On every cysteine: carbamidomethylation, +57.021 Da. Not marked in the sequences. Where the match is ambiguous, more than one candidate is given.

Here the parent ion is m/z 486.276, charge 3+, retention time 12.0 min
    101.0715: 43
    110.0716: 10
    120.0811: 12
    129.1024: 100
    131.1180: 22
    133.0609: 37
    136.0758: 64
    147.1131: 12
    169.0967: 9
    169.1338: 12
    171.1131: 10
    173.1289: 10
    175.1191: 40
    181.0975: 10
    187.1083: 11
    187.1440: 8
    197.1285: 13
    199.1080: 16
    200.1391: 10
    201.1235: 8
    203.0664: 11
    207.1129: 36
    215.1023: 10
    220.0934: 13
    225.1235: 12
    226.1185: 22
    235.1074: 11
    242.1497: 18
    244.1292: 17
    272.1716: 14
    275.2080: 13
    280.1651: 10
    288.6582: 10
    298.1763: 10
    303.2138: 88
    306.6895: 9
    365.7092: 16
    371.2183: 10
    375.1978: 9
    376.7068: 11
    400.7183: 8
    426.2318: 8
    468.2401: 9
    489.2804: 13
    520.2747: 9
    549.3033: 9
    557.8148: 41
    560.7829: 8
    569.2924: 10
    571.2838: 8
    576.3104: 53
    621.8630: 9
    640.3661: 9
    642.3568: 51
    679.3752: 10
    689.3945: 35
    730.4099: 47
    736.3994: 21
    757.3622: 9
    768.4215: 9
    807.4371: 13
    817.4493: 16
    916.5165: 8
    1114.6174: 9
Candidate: VDKPTVQLSADKR
How sure: high, 99%
Lower-ranked matches: none
Monoisotopic mass: 1455.8045 Da; Bond coverage: 10 of 12; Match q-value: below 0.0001; Protein's organism: Myxococcus xanthus; Order not fixed by the main ion series: P4-T5, A10-D11
Assignments: immonium Q (101.0715), y1 (175.1191), a2 (187.1083), b2 (215.1023), internal PTV-H2O (280.1651), y5++ (288.6582), internal PTV (298.1763), y2 (303.2138), y7-NH3++ (400.7183), internal PTVQ (426.2318), y4 (489.2804), y10-NH3++ (549.3033), y10++ (557.8148), b11-NH3++ (569.2924), y5 (576.3104), y11++ (621.8630), b6 (640.3661), y12++ (679.3752), y6 (689.3945), b7 (768.4215), y7 (817.4493), y8 (916.5165), y10 (1114.6174)

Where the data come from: The material is from Myxococcus xanthus DK 1622. Recorded for this sample: strain: DK1622 derivative. The proteins underwent trypsin digestion. Spectrometer: Q Exactive.